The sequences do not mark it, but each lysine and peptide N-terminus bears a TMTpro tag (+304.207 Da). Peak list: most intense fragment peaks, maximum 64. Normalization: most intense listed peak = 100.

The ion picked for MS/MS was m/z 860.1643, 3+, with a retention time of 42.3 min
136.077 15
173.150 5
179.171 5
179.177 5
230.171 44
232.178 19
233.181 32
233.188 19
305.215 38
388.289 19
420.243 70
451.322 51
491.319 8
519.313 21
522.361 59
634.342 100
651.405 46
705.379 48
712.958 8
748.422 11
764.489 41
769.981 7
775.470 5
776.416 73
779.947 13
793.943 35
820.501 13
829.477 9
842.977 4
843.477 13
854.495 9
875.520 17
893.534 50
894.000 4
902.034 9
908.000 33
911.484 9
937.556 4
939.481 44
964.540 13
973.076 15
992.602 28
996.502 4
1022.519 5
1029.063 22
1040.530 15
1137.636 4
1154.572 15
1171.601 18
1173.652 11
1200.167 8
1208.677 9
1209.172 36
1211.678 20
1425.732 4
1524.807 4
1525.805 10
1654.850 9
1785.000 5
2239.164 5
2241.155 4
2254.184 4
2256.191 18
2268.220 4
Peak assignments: 451.322 -> y1 +K, 522.361 -> y2 +A, 651.405 -> y3 +E, 764.489 -> y4 +L, 893.534 -> y5 +E, 992.602 -> y6 +V, 712.958 -> y7^2+ +K, 769.981 -> y8^2+ +N, 820.501 -> y9^2+ +T, 902.034 -> y10^2+ +Y, 937.556 -> y11^2+ +A, 973.076 -> y12^2+ +A, 420.243 -> b1 +D, 519.313 -> b2 +V, 634.342 -> b3 +D, 705.379 -> b4 +A, 776.416 -> b5 +A, 939.481 -> b6 +Y, 1040.530 -> b7 +T, 1154.572 -> b8 +N, 793.943 -> b9^2+ +K, 843.477 -> b10^2+ +V, 908.000 -> b11^2+ +E, 964.540 -> b12^2+ +L, 1029.063 -> b13^2+ +E, 875.520 -> y5-H2O, 1022.519 -> b7-H2O, 491.319 -> a2, 748.422 -> a5, 911.484 -> a6, 854.495 -> precursor-NH3^3+, 775.470 -> internal NKVE, 136.077 -> Imm-Y, 305.215 -> tag ion
Proposed sequence: DVDAAYTNKVELEAK
Probability correct: 0.99
Theoretical neutral mass: 2577.4472 Da
Error: +9.3 ppm
Bond coverage: 14 of 14
Organism: Mus musculus
Precursor neutral mass: 2577.471 Da
Order not shown by the fragments: none

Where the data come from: Species sampled: Mus musculus. Sample conditions: run type: fraction series; material: white adipose tissue; fraction: basic pH reverse phase fraction 26. Enzyme used for proteolysis: trypsin. Fragment spectra were generated by HCD and measured on Q Exactive HF.